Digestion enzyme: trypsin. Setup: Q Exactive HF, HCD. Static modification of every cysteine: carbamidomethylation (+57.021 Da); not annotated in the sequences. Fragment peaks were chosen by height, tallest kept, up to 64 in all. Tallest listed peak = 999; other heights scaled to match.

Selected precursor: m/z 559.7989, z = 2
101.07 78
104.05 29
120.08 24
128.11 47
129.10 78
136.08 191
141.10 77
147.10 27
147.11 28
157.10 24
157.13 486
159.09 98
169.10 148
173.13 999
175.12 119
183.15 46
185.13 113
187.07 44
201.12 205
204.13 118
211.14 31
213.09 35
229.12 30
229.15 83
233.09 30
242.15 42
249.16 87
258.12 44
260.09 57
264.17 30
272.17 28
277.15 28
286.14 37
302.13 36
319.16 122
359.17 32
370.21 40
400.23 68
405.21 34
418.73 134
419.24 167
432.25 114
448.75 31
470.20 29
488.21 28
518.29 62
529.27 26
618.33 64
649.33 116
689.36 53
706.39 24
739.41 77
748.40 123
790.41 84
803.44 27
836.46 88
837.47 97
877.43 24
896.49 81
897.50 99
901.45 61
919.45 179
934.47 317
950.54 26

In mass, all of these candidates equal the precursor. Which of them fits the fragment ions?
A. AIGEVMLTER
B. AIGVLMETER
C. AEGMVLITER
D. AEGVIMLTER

Answer: A
Looking at matched b and y ions, we get 8 for A, 6 for B, 4 for C and 4 for D.

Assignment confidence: 0.99
Interpreted peaks:
- 157.13: a2
- 934.47: y8
- 748.40: y6
- 175.12: y1
- 649.33: y5
- 185.13: b2
- 518.29: y4
- 242.15: b3
- 286.14: int. GEV
- 405.21: y3
- 104.05: Imm-M